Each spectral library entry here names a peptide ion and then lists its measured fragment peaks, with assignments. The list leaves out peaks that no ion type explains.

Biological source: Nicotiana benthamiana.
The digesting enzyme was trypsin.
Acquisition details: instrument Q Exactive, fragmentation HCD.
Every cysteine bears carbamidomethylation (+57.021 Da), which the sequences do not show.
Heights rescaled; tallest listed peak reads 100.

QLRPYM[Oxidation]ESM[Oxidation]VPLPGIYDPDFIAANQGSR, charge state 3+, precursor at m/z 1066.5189
155.081 [11.1] PG internal
175.117 [6.0] y1+
183.148 [15.9] PL-CO internal
211.142 [4.7] PL internal
268.165 [11.4] LPG internal
319.170 [4.8] y3+
365.215 [6.9] PLPG internal
398.247 [5.4] b3+
403.231 [4.5] FIAA internal
431.227 [4.5] PGIY internal
511.239 [6.6] b8++
546.254 [40.8] PGIYD internal
561.270 [7.0] y5+
575.753 [17.1] b9-H2O++
584.757 [14.9] b9++
588.291 [11.3] y11++
632.306 [11.9] y6+
634.291 [16.1] b10++
682.816 [7.4] b11++
683.316 [7.8] b11++ M+1
703.345 [25.5] y7+
739.365 [6.0] b12++
805.398 [4.1] b6+
816.424 [14.1] y8+
860.916 [41.9] y16++
934.441 [3.8] b7+
963.501 [14.0] y9+
965.979 [5.9] y18++
1078.511 [4.6] y10+
1168.494 [7.8] b9+
1175.576 [100.0] y11+
1203.582 [12.5] b10-CH4SO+
1239.585 [14.2] b21-NH3++
1249.570 [3.5] b10-H2O+
1267.573 [36.4] b10+
1290.607 [20.2] y12+
1413.720 [13.0] b12-CH4SO+
1449.706 [8.5] a12+
1453.662 [33.0] y13+
1477.710 [38.5] b12+
1623.756 [4.9] y15+
1624.752 [5.7] y15+ M+1
1720.827 [46.0] y16+
Match confidence: 99%

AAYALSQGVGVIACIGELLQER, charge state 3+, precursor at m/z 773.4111
171.112 [15.5] IG internal
175.119 [48.9] y1+
185.127 [9.0] AL internal
201.123 [49.0] LS internal
232.074 [7.2] AC internal
285.154 [10.0] QGV internal
306.144 [18.5] b3+
377.181 [15.9] b4+
432.218 [20.6] y3+
490.267 [11.9] b5+
545.302 [20.7] y4+
658.385 [19.1] y5+
762.378 [8.9] b8+
787.433 [17.7] y6+
844.450 [100.0] y7+
861.446 [8.0] b9+
918.464 [10.2] b10+
957.539 [33.9] y8+
1017.533 [16.2] b11+
1117.562 [26.5] y9+
1188.594 [31.3] y10+
1301.683 [9.1] y11+
Match confidence: 99%

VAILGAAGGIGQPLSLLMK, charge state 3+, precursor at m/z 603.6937
171.112 [33.9] b2+
186.086 [20.2] AGG internal
228.134 [7.4] GGI internal
242.149 [10.2] LGA internal
278.152 [9.4] y2+
284.196 [34.7] b3+
299.171 [11.0] IGQ internal
313.187 [11.7] LGAA internal
355.233 [8.0] AILG internal
391.236 [8.8] y3+
401.248 [23.9] y7++
411.258 [9.7] PLSL internal
524.344 [11.3] PLSLL internal
591.352 [16.7] y5+
596.376 [7.7] b7+
704.439 [10.8] y6+
710.425 [33.3] b9+
801.487 [100.0] y7+
969.547 [9.4] y9-NH3+
986.570 [30.7] y9+
Match confidence: 99%